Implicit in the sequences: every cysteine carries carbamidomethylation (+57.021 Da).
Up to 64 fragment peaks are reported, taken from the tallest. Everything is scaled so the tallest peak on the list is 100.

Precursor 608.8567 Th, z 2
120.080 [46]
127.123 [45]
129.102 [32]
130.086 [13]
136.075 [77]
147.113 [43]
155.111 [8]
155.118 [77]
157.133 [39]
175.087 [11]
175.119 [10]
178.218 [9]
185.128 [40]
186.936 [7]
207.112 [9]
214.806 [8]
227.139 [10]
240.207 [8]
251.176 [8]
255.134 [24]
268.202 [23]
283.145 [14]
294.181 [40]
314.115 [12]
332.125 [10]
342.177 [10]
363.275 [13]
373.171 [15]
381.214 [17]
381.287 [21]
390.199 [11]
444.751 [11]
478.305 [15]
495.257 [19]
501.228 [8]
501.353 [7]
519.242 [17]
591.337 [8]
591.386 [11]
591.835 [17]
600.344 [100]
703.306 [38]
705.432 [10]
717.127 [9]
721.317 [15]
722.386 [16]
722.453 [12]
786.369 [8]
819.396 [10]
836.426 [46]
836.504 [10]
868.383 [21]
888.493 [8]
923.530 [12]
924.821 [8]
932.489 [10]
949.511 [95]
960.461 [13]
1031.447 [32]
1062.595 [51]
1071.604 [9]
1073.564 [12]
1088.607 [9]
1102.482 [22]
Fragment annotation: 147.11: y1 +K; 294.18: y2 +F; 381.21: y3 +S; 495.26: y4 +N; 722.39: y6 +LN; 836.43: y7 +N; 949.51: y8 +I; 1062.60: y9 +L; 155.12: b1 +(+26.02)-K; 268.20: b2 +L; 381.29: b3 +I; 722.45: b6 +NLN; 836.50: b7 +N; 923.53: b8 +S; 129.10: y1-H2O; 130.09: y1-NH3; 819.40: y7-NH3; 932.49: y8-NH3; 251.18: b2-NH3; 363.28: b3-H2O; 478.31: b4-NH3; 591.39: b5-NH3; 705.43: b6-NH3; 127.12: a1; 240.21: a2; 600.34: prec-NH3^2+; 342.18: internal NLN; 120.08: imm F
Call: (+26.02)-KLINLNNSFK
Confidence: 0.90
Monoisotopic mass: 1215.6976 Da | Precursor error: +1.1 ppm | Share of listed intensity explained: 58% | Backbone bonds with an ion: 8 of 9 | Precursor neutral mass: 1215.699 Da | Order taken from the database: L5-N6

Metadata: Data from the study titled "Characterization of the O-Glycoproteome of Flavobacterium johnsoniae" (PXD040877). Sample from Flavobacterium johnsoniae UW101. Experimental condition: strain: UW101; extract: SDS-PAGE gel bands, trypsin digest. Protease used: trypsin. Measured on Orbitrap Fusion Lumos.